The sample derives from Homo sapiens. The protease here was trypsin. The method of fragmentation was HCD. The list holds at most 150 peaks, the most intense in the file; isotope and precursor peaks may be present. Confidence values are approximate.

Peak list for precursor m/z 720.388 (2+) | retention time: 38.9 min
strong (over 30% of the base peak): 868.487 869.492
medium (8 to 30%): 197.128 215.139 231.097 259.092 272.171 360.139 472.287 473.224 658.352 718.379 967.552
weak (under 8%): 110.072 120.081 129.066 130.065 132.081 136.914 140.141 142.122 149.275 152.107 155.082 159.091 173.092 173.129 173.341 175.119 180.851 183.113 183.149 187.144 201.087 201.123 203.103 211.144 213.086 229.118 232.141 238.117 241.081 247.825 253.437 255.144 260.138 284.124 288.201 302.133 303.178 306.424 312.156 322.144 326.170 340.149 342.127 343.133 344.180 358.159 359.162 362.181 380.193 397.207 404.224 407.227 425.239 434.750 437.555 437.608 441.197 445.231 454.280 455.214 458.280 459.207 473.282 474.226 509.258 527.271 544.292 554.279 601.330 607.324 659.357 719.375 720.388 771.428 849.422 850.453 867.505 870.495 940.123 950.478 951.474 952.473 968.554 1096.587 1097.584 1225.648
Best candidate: LTEEVPLGQ[+0.9840]SIPR (0.99)
Mods: deamidation on Q9 | Theoretical neutral mass: 1438.7668 Da | Backbone bonds with an ion: 10 of 12 | Protein's organism: Homo sapiens | Residues whose order the peaks leave open: L1-T2, S10-I11
Interpreted peaks:
175.119 → y1
272.171 → y2
472.287 → y4
601.330 → y5
658.352 → y6
771.428 → y7
868.487 → y8
434.750 → y8++
967.552 → y9
1096.587 → y10
1225.648 → y11
215.139 → b2
344.180 → b3
473.224 → b4
255.144 → y2-NH3
454.280 → y4-H2O
197.128 → b2-H2O
326.170 → b3-H2O
455.214 → b4-H2O
554.279 → b5-H2O
950.478 → b9-H2O
187.144 → a2
445.231 → a4
720.388 → precursor++
173.129 → SI-CO internal
183.113 → SI-H2O internal
183.149 → PL-CO internal
201.123 → SI internal
203.103 → TE-CO internal
211.144 → PL internal
213.086 → TE-H2O internal
229.118 → EV internal
231.097 → TE internal
241.081 → EE-H2O internal
259.092 → EE internal
340.149 → EEV-H2O internal
342.127 → TEE-H2O internal
358.159 → EEV internal
360.139 → TEE internal
397.207 → PLGQ[+0.9840] internal
459.207 → TEEV internal
359.162 → EEV internal iso1
474.226 → b4 iso1
659.357 → y6 iso1
869.492 → y8 iso1
870.495 → y8 iso2
951.474 → b9-H2O iso1
952.473 → b9-H2O iso2
968.554 → y9 iso1
1097.584 → y10 iso1